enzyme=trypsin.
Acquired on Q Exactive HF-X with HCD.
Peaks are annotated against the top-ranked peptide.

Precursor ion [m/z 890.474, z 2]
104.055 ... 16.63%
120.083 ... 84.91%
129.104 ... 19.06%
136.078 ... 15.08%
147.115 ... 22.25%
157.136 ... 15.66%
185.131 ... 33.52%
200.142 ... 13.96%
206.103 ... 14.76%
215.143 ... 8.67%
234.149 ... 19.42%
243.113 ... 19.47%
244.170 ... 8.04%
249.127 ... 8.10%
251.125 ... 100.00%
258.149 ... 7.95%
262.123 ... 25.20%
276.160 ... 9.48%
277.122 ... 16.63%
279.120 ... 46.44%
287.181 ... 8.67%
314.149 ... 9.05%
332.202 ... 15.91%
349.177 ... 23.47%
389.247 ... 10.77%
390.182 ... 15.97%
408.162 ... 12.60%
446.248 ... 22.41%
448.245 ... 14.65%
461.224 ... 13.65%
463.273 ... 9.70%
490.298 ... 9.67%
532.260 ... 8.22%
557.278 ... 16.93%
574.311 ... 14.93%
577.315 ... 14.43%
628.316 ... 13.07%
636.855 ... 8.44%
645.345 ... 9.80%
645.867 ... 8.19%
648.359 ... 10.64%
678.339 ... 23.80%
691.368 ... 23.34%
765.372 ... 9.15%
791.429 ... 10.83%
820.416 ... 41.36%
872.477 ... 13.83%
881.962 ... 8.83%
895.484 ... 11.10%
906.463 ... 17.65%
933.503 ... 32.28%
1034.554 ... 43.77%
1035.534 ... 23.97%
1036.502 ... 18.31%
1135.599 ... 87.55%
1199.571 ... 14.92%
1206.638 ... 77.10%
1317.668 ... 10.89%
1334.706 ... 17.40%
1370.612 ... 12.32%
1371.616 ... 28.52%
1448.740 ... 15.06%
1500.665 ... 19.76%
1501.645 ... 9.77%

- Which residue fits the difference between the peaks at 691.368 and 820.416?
  Spacing 129.048 -> glutamate (E), residue mass 129.043.

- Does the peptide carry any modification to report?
  No.

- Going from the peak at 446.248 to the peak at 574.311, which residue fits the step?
  The gap amounts to 128.063; the matching residue is glutamine (Q) at residue mass 128.059.

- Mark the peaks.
  1135.599: y10, 120.083: immonium F, 1206.638: y11, 1034.554: y9, 820.416: y7, 185.131: b2, 933.503: y8, 262.123: int(FN), 691.368: y6, 446.248: b4, 147.115: y1, 243.113: int(NQ), 129.104: y1-H2O, 1334.706: y12, 557.278: b5-NH3, 390.182: int(FNQ), 332.202: b3, 157.136: a2, 1448.740: y13, 574.311: b5, 461.224: int(AFNQ), 628.316: b6-NH3, 1317.668: y12-NH3, 389.247: y3, 645.345: b6, 490.298: y4, 276.160: y2, 314.149: int(NQA), 881.962: precursor-NH3^2, 215.143: int(TL), 258.149: y2-H2O

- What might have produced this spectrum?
  LAFNQATTLENSTLEK
Confidence: 99%
Probably mixed in: MFEGDYEDITEVDSK/2 at m/z 889.39, with 234.149: y2, 279.120: b2, 349.177: y3, 408.162: b3, 448.245: y4, 678.339: y6, 791.429: y7, 1370.612: y12